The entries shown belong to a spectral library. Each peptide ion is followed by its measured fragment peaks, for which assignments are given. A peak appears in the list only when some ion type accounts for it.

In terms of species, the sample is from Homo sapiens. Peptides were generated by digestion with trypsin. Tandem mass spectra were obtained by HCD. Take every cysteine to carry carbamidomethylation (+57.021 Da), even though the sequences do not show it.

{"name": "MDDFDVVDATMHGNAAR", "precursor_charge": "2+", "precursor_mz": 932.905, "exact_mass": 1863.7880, "mz_values": [110.072, 120.081, 175.120, 186.088, 187.108, 215.103, 219.081, 231.061, 235.108, 246.157, 247.076, 263.104, 317.194, 362.103, 362.170, 378.131, 414.211, 429.202, 431.240, 464.724, 465.227, 477.198, 481.177, 488.258, 493.158, 509.171, 522.239, 606.187, 608.296, 621.310, 624.199, 625.318, 695.271, 705.257, 723.269, 752.359, 756.359, 857.408, 910.433, 911.425, 928.444, 1025.464, 1026.442, 1043.471, 1124.528, 1142.542, 1224.576, 1241.609, 1356.630], "intensity_values": [54, 221, 181, 57, 56, 98, 78, 80, 199, 57, 191, 270, 48, 509, 84, 405, 42, 22, 82, 22, 23, 108, 93, 462, 278, 52, 42, 109, 23, 44, 302, 550, 24, 44, 121, 48, 361, 382, 67, 25, 759, 59, 83, 999, 65, 818, 22, 228, 123], "assignment": ["imm. H", "imm. F", "y1+", "NA internal", "DV-CO internal", "DV internal", "a2+", "DD internal", "DF-CO internal", "y2+", "b2+", "DF internal", "y3+", "b3+", "FDV internal", "DDF internal", "y4-NH3+", "y8++", "y4+", "y9++", "y9++ iso1", "DFDV internal", "a4+", "y5+", "DDFD internal", "b4+", "y10++", "b5-H2O+", "y6-NH3+", "y12++", "b5+", "y6+", "a6+", "b6-H2O+", "b6+", "y14++", "y7+", "y8+", "y9-H2O+", "y9-NH3+", "y9+", "y10-H2O+", "y10-NH3+", "y10+", "y11-H2O+", "y11+", "y12-NH3+", "y12+", "y13+"]}
Probability: 0.99